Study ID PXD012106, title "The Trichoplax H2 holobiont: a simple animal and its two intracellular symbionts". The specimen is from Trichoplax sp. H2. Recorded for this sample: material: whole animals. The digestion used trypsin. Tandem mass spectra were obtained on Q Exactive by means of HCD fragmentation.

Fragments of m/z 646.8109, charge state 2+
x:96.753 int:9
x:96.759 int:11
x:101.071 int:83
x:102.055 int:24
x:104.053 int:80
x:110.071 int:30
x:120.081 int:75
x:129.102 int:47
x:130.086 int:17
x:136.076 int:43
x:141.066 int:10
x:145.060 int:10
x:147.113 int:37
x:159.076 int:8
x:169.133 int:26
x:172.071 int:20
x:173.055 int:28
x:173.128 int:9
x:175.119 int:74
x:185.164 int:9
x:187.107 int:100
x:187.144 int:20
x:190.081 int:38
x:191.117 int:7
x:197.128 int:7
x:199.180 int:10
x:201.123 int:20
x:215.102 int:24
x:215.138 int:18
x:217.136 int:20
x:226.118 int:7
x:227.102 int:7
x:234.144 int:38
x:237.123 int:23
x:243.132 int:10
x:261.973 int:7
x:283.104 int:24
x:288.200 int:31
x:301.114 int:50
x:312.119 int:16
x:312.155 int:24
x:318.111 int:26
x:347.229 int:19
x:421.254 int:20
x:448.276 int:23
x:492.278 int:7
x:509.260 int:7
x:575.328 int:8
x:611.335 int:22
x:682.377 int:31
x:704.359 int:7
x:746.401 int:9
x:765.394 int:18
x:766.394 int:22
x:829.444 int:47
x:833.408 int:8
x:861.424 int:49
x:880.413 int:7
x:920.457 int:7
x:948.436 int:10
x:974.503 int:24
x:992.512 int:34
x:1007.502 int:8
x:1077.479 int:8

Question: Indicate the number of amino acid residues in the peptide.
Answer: 11 residues.

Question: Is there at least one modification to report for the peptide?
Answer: No modification to report.

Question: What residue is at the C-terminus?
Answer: Lysine, written K.

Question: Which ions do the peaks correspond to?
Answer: 147.113 is y1, 234.144 is y2, 347.229 is y3, 448.276 is y4, 611.335 is y5, 682.377 is y6, 829.444 is y7, 992.512 is y8, 173.055 is b2, 301.114 is b3, 129.102 is y1-H2O, 130.086 is y1-NH3, 974.503 is y8-H2O, 283.104 is b3-H2O, 145.060 is a2, 101.071 is immonium Q, 120.081 is immonium F, 136.076 is immonium Y

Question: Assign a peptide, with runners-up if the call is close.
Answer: DGQYFAYTLSK
Confidence in the match: 99%
Alternatives: none in contention

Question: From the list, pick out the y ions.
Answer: y1, y2, y3, y4, y5, y6, y7 and y8.

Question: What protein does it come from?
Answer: Prolyl endopeptidase (TRIADDRAFT_37989, B3S212, Trichoplax adhaerens), residues 143 to 153.

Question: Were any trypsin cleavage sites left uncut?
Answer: It has none.

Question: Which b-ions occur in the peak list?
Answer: b2 and b3.